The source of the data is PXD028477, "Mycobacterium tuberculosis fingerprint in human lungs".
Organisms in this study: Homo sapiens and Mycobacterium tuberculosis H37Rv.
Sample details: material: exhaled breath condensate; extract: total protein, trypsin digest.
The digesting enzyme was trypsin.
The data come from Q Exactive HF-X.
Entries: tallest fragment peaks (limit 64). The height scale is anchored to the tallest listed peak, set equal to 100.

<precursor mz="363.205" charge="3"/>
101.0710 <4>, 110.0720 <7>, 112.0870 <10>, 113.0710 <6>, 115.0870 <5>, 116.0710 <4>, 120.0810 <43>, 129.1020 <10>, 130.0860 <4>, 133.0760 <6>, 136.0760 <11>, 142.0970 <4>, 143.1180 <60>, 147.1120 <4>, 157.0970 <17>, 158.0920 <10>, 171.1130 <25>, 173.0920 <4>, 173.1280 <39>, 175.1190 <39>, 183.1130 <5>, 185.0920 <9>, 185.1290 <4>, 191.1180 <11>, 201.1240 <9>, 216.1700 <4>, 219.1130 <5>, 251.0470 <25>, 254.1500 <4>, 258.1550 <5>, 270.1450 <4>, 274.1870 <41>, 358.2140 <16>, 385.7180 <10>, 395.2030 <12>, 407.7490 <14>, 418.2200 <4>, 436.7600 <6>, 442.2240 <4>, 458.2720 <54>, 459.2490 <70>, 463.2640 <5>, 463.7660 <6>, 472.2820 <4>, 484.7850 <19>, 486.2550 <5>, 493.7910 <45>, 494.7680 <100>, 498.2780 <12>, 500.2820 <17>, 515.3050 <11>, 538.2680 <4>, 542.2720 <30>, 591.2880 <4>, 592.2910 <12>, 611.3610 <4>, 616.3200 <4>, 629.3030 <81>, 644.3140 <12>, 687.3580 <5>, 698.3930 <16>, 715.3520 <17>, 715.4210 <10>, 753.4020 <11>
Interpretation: VAFNRPEVR (confidence 0.99)
Mods: none | Elemental formula: C48H78N16O13 | Share of listed intensity explained: 43% | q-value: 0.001 | Protein's organism: Mycobacterium tuberculosis | Observed mass: 1086.593 Da
Peak labels: 175.1190 -> y(1); 274.1870 -> y(2); 500.2820 -> y(4); 385.7180 -> y(6)++; 459.2490 -> y(7)++; 494.7680 -> y(8)++; 171.1130 -> b(2); 158.0920 -> y(1)-NH3; 753.4020 -> y(6)-NH3; 486.2550 -> y(8)-NH3++; 143.1180 -> a(2); 191.1180 -> internal-AF-CO; 219.1130 -> internal-AF; 418.2200 -> internal-FNR; 112.0870 -> imm. R-NH3; 120.0810 -> imm. F